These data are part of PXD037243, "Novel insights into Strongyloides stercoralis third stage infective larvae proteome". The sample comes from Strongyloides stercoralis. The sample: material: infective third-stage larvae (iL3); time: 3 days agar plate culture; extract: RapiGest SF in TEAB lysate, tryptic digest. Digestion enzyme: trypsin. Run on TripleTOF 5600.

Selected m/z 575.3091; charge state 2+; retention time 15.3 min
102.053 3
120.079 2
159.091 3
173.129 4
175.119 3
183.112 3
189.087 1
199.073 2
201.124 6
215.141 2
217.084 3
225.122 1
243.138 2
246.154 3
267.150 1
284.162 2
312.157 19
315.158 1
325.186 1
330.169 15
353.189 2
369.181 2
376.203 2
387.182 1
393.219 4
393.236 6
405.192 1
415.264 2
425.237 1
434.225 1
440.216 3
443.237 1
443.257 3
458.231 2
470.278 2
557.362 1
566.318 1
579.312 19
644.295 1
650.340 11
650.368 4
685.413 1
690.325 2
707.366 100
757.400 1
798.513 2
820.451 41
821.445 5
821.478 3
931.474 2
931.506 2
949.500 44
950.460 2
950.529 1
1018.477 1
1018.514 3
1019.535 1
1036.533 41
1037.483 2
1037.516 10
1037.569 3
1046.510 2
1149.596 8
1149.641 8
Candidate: ISELGAWFAR
Probability: 0.99
Precursor mass error: +5.0 ppm
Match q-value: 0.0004
Observed mass: 1148.604 Da
Order taken from the database: none
Peak annotations: 175.119 [y1], 246.154 [y2], 393.219 [y3], 579.312 [y4], 650.340 [y5], 707.366 [y6], 820.451 [y7], 949.500 [y8], 1036.533 [y9], 201.124 [b2], 330.169 [b3], 443.257 [b4], 757.400 [b7], 376.203 [y3-NH3], 690.325 [y6-NH3], 931.474 [y8-H2O], 1018.514 [y9-H2O], 183.112 [b2-H2O], 312.157 [b3-H2O], 425.237 [b4-H2O], 173.129 [a2], 189.087 [internal SE-CO], 199.073 [internal SE-H2O], 215.141 [internal EL-CO], 217.084 [internal SE], 225.122 [internal EL-H2O], 243.138 [internal EL], 405.192 [internal AWF], 120.079 [immonium F], 159.091 [immonium W]